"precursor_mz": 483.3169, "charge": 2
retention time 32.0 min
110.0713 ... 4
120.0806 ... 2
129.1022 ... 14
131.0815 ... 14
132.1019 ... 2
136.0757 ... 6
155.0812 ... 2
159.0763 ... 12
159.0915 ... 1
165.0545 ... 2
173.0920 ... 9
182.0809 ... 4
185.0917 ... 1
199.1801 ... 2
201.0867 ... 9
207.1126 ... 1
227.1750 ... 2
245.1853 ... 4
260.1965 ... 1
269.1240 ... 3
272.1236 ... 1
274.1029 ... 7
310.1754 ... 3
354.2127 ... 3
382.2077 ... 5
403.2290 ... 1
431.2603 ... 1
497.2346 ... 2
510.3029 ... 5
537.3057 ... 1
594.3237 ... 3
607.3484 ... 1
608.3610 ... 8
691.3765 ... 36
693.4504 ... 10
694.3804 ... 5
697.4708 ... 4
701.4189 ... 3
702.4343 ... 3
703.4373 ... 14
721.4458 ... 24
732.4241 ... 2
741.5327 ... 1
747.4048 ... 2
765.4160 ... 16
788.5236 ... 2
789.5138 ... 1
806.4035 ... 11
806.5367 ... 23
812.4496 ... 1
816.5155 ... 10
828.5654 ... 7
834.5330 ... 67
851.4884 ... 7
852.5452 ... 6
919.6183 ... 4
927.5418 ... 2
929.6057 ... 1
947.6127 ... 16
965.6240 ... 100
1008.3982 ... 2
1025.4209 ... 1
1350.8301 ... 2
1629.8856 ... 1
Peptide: HSRVKLIL
Certainty: almost certain, 99%
Other candidates: n/a
Modifications: none; Formula: C44H80N14O10; Precursor error: +1.1 ppm; Bonds covered: 5 of 7; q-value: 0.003; Order not shown by the fragments: R3-K5
Assigned peaks: 110.0713 [immonium H], 132.1019 [y1], 227.1750 [y2-H2O], 245.1853 [y2], 608.3610 [b5], 693.4504 [a6], 703.4373 [b6-H2O], 721.4458 [b6], 741.5327 [y6], 806.5367 [a7], 816.5155 [b7-H2O], 828.5654 [y7], 834.5330 [b7], 965.6240 [precursor]
Probably co-isolated: SADPGNLKY, charge 2, m/z 482.74; its peaks: 159.0763 [b2], 182.0809 [y1], 274.1029 [b3], 310.1754 [y2], 537.3057 [y4], 594.3237 [y5], 691.3765 [y6], 806.4035 [y7]

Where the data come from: Sample from Homo sapiens. Conditions of this sample: strain: C8166; material: T cell line cells; treatment: uninfected; extract: HLA class I-bound peptides (W6/32 immunoprecipitation). Enzyme: none (no digestion step). Spectra were acquired on Orbitrap Fusion Lumos.